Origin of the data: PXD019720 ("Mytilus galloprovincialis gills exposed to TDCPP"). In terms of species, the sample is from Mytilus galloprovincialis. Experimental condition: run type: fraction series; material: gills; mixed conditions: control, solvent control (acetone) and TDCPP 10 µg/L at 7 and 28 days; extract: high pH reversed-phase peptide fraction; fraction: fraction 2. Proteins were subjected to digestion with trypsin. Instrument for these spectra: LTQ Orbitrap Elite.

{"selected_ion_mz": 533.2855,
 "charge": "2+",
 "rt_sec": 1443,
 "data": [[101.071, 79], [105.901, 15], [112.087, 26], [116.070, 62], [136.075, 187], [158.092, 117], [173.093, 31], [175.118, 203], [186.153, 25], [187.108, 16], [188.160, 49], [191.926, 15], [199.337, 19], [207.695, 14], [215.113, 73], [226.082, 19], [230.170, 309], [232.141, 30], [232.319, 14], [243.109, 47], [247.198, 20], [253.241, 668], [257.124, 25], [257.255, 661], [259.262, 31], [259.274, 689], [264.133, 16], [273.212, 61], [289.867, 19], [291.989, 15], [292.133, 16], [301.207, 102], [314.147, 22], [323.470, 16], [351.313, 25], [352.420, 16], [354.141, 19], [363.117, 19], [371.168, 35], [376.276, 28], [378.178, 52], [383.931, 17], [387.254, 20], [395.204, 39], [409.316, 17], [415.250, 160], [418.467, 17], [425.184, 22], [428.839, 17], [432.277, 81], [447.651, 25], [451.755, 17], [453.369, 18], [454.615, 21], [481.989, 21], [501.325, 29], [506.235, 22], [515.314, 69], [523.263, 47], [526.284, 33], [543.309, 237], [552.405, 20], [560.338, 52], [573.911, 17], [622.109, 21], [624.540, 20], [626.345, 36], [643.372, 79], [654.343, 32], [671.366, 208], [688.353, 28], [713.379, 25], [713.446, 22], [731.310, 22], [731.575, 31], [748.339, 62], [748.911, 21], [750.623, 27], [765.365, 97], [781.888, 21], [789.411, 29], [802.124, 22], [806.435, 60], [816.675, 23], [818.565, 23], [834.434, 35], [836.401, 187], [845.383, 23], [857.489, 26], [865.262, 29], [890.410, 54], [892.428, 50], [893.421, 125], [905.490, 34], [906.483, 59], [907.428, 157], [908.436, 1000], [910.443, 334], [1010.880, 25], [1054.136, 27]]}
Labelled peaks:
175.118: y1 +R
232.141: y2 +G
395.204: y3 +Y
523.263: y4 +Q
765.365: y6 +NQ
301.207: b1 +(tmt)-A
415.250: b2 +N
543.309: b3 +Q
671.366: b4 +Q
834.434: b5 +Y
158.092: y1-NH3
215.113: y2-NH3
378.178: y3-NH3
506.235: y4-NH3
748.339: y6-NH3
526.284: b3-NH3
654.343: b4-NH3
273.212: a1
387.254: a2
515.314: a3
643.372: a4
806.435: a5
371.168: int(NQQ)
101.071: immonium Q
112.087: immonium R-NH3
136.075: immonium Y
230.170: tag ion
Possible identities:
1. (tmt)-ANQQYGR - confident
PTMs: a TMT 6/10/11-plex tag on the N-terminus | Calculated monoisotopic mass: 1064.5566 Da | Intensity explained: 31% | Bonds covered: 6 of 6 | Stretches of unproven order: none